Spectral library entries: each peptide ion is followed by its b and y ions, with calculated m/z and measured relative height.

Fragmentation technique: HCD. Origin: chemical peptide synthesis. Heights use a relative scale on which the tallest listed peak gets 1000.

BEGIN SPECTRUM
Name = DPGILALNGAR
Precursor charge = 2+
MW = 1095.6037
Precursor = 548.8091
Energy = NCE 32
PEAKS
(175.119 52) y1
(213.087 221) b2
(246.156 6) y2
(270.108 574) b3
(303.178 27) y3
(357.716 5) y7++
(383.193 160) b4
(414.259 4) y8++
(417.220 81) y4
(491.296 61) y10++
(496.277 105) b5
(530.305 164) y5
(567.314 53) b6
(601.342 489) y6
(680.398 12) b7
(714.426 1000) y7
(827.510 83) y8
(884.531 179) y9
END SPECTRUM

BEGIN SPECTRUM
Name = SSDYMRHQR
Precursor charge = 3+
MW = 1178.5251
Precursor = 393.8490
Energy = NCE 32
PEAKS
(175.071 183) b2
(175.119 953) y1
(220.622 63) y3++
(298.672 56) y4++
(303.178 167) y2
(364.193 164) y5++
(440.236 287) y3
(445.724 1000) y6++
(503.238 742) y7++
(546.754 692) y8++
(596.338 52) y4
END SPECTRUM

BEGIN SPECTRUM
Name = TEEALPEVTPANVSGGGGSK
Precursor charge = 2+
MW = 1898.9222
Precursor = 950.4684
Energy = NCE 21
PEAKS
(147.113 2) y1
(231.098 34) b2
(234.145 2) y2
(291.166 3) y3
(348.188 3) y4
(360.140 52) b3
(405.209 4) y5
(431.177 220) b4
(462.231 9) y6
(516.259 114) y12++
(544.261 407) b5
(549.263 26) y7
(641.314 8) b6
(648.331 11) y8
(678.841 281) y15++
(735.383 75) y16++
(762.374 10) y9
(770.357 18) b7
(770.902 14) y17++
(833.411 3) y10
(835.423 33) y18++
(869.425 74) b8
(930.464 190) y11
(970.473 68) b9
(1031.512 173) y12
(1130.580 35) y13
(1138.563 3) b11
(1259.623 23) y14
(1351.674 12) b13
(1356.675 1000) y15
(1438.706 3) b14
(1469.759 31) y16
(1540.797 10) y17
(1669.839 3) y18
END SPECTRUM

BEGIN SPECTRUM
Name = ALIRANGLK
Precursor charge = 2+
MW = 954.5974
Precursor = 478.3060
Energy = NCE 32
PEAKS
(147.113 1000) y1
(185.128 187) b2
(216.134 47) y4++
(260.197 102) y2
(317.218 58) y3
(320.200 30) b6++
(386.245 71) y7++
(442.787 122) y8++
(454.314 64) b4
(502.298 48) y5
(639.394 244) b6
(658.399 68) y6
(696.415 828) b7
(771.484 216) y7
(809.499 547) b8
END SPECTRUM

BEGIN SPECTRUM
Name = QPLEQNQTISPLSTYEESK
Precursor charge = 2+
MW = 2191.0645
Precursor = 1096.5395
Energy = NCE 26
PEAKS
(147.113 17) y1
(234.145 99) y2
(339.203 45) b3
(363.187 80) y3
(468.245 64) b4
(492.230 97) y4
(596.304 39) b5
(655.293 120) y5
(710.347 53) b6
(756.341 108) y6
(838.405 26) b7
(843.373 188) y7
(862.921 29) y15++
(927.442 31) y16++
(939.453 32) b8
(956.457 26) y8
(983.984 8) y17++
(1032.510 90) y18++
(1052.537 129) b9
(1053.510 611) y9
(1139.569 71) b10
(1140.542 1000) y10
(1253.626 169) y11
(1349.706 17) b12
(1354.674 215) y12
(1482.732 58) y13
(1596.775 60) y14
(1724.834 25) y15
END SPECTRUM

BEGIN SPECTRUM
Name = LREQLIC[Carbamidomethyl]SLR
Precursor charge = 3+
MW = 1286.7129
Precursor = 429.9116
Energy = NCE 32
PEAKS
(175.119 151) y1
(188.121 2) y3++
(200.121 2) b3++
(264.150 47) b4++
(268.136 38) y4++
(270.192 28) b2
(288.203 45) y2
(320.692 19) b5++
(324.679 10) y5++
(375.235 195) y3
(377.235 3) b6++
(381.221 6) y6++
(399.235 47) b3
(445.250 3) y7++
(527.294 491) b4
(535.266 1000) y4
(587.822 17) y9++
(640.378 475) b5
(648.350 171) y5
(753.462 38) b6
(761.434 15) y6
END SPECTRUM

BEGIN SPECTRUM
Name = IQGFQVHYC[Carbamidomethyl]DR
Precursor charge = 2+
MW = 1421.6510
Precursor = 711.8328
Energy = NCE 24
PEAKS
(175.119 223) y1
(242.150 452) b2
(290.146 35) y2
(299.171 172) b3
(446.240 96) b4
(450.177 195) y3
(562.751 126) y8++
(574.298 92) b5
(591.261 782) y9++
(613.240 411) y4
(655.291 416) y10++
(673.367 178) b6
(750.299 945) y5
(810.426 207) b7
(849.367 406) y6
(973.489 123) b8
(977.426 373) y7
(1124.494 53) y8
(1181.516 1000) y9
(1248.547 51) b10
END SPECTRUM

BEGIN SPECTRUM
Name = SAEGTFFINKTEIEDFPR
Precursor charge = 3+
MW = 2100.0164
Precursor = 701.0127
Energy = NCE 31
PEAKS
(159.076 1000) b2
(175.119 173) y1
(272.172 237) y2
(288.119 203) b3
(345.140 57) b4
(419.240 729) y3
(534.267 395) y4
(548.277 36) b10++
(567.793 53) y9++
(624.815 204) y10++
(663.310 549) y5
(681.357 305) y11++
(754.891 568) y12++
(776.394 493) y6
(828.425 442) y13++
(878.949 147) y14++
(905.436 437) y7
(907.460 845) y15++
(963.960 215) b17++
(971.981 537) y16++
(1006.484 807) y8
(1007.499 317) y17++
(1134.579 261) y9
(1248.622 418) y10
(1361.706 142) y11
END SPECTRUM

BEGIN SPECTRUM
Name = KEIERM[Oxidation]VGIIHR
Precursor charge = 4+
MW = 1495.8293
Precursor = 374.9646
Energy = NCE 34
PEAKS
(156.593 158) y2++
(175.119 583) y1
(213.135 133) y3++
(258.145 14) b2
(268.474 4) b6+++
(269.677 19) y4++
(298.187 31) y5++
(312.178 1000) y2
(328.690 39) b5++
(333.196 27) y8+++
(376.210 7) y9+++
(402.208 64) b6++
(413.905 8) y10+++
(425.262 505) y3
(451.742 24) b7++
(480.253 78) b8++
(499.290 20) y8++
(536.795 19) b9++
(538.346 78) y4
(563.811 58) y9++
(595.367 133) y5
(620.353 15) y10++
(656.373 25) b5
(694.436 12) y6
(803.408 6) b6
(959.498 12) b8
END SPECTRUM

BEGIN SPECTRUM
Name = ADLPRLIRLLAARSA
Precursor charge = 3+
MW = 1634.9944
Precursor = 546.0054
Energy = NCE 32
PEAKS
(177.087 390) y2
(187.071 383) b2
(238.135 21) y5++
(294.677 44) y6++
(300.155 141) b3
(333.188 30) y3
(404.225 245) y4
(429.269 100) y8++
(468.293 1000) b8++
(475.262 815) y5
(485.811 175) y9++
(524.835 138) b9++
(542.353 399) y10++
(553.309 86) b5
(581.377 125) b10++
(588.346 431) y6
(620.404 54) y11++
(652.414 272) b12++
(666.393 64) b6
(668.930 132) y12++
(701.430 468) y7
END SPECTRUM

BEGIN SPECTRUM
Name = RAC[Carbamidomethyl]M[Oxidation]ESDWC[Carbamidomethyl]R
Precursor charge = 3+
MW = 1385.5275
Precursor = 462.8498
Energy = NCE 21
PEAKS
(175.119 80) y1
(194.592 42) b3++
(228.146 72) b2
(261.118 57) y3++
(268.109 83) b4++
(318.632 194) y4++
(332.631 556) b5++
(335.150 256) y2
(362.148 236) y5++
(376.147 268) b6++
(388.176 450) b3
(433.660 70) b7++
(521.229 699) y3
(535.212 371) b4
(636.256 1000) y4
(664.254 349) b5
(723.288 668) y5
(852.331 237) y6
(866.313 59) b7
END SPECTRUM

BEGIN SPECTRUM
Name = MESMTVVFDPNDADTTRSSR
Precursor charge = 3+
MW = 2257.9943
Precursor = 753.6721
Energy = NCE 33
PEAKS
(175.119 46) y1
(261.090 133) b2
(348.122 103) b3
(349.183 11) y3
(447.225 111) y8++
(610.287 1000) y11++
(667.800 43) y12++
(707.379 40) y6
(741.334 171) y13++
(790.869 188) y14++
(822.406 10) y7
(840.403 154) y15++
(890.927 114) y16++
(893.444 32) y8
(956.447 27) y17++
(999.963 76) y18++
(1219.566 19) y11
END SPECTRUM